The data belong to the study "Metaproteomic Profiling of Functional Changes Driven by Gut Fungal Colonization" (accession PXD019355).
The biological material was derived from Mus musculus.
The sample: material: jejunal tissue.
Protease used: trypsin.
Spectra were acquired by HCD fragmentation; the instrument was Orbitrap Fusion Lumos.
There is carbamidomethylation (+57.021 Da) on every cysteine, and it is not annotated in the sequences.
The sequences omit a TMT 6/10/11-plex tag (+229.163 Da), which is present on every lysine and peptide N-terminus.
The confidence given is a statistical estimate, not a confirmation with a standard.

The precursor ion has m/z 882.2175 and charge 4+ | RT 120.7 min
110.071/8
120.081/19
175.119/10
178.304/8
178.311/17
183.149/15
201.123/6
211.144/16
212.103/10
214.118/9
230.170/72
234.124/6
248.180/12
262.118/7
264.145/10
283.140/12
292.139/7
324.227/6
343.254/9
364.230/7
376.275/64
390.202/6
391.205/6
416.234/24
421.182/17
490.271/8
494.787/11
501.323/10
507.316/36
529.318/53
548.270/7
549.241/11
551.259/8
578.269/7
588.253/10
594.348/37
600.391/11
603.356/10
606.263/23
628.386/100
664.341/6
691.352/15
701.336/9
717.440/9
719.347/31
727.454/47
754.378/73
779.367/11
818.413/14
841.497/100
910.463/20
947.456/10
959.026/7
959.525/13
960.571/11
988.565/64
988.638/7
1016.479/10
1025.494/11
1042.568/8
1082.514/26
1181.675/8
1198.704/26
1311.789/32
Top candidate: GELVVNFPLIPGHEGAGIVESVGDGVCSMK
Assignment confidence: 0.99
Error: -0.1 ppm
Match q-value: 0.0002
Neutral mass: 3524.841 Da
Peaks accounted for: 110.071 (immonium H); 120.081 (immonium F); 183.149 (int PL-CO); 211.144 (int PL); 214.118 (int VN); 230.170 (tag ion); 234.124 (int NF-CO); 262.118 (int NF); 292.139 (int PGH); 324.227 (int PLI); 376.275 (y1); 416.234 (b2); 421.182 (int PGHE); 501.323 (a3); 507.316 (y2); 529.318 (b3); 549.241 (int PGHEGA); 594.348 (y3); 600.391 (a4); 628.386 (b4); 727.454 (b5); 754.378 (y4); 841.497 (b6); 910.463 (y6); 959.026 (b17^2); 959.525 (b17^2 isotope); 960.571 (a7); 988.565 (b7); 1025.494 (y7); 1082.514 (y8); 1181.675 (b9-NH3); 1198.704 (b9); 1311.789 (b10)